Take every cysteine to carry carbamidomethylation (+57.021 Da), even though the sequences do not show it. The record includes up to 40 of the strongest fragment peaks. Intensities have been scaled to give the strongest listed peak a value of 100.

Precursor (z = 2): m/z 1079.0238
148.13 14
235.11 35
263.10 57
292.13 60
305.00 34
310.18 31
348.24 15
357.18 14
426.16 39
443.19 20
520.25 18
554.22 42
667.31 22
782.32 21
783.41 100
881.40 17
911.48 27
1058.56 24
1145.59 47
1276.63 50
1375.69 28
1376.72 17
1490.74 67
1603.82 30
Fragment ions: no ion series assigned
Possible peptides: unassigned
Measured neutral mass: 2156.033 Da

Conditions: Digestion of the proteins employed trypsin. The peptide ions were fragmented by HCD; the mass spectrometer was Q Exactive HF-X.